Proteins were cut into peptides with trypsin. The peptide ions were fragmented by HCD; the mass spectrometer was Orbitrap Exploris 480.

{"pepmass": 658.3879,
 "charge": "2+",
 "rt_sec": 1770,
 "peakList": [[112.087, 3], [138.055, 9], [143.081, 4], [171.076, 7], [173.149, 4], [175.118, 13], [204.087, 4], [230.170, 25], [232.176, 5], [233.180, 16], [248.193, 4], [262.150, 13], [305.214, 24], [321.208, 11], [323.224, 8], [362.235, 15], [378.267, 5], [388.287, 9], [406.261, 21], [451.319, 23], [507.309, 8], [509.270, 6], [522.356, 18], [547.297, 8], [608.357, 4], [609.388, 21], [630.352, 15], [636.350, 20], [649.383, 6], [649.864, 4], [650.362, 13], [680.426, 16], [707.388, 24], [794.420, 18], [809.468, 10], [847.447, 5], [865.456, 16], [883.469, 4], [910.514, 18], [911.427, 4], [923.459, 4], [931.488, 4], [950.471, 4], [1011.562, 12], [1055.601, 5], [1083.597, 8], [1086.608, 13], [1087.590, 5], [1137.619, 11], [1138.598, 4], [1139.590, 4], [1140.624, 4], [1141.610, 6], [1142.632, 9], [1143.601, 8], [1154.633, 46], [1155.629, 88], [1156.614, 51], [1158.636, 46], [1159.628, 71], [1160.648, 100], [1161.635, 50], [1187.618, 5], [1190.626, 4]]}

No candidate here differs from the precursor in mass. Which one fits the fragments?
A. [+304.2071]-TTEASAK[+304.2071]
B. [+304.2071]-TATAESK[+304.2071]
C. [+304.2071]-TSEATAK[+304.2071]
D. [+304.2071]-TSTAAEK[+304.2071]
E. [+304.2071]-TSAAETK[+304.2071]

The answer is [+304.2071]-TTEASAK[+304.2071], option A. In terms of matched b and y ions, the counts are 12 for A, 5 for B, 6 for C, 4 for D and 4 for E.

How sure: 0.99
Annotation: 305.214 is cleaved tag | 378.267 is a1 | 406.261 is b1 | 451.319 is y1 | 507.309 is b2 | 522.356 is y2 | 608.357 is a3 | 609.388 is y3 | 636.350 is b3 | 649.383 is parent-H2O++ | 680.426 is y4 | 707.388 is b4 | 794.420 is b5 | 809.468 is y5 | 847.447 is b6-H2O | 865.456 is b6 | 910.514 is y6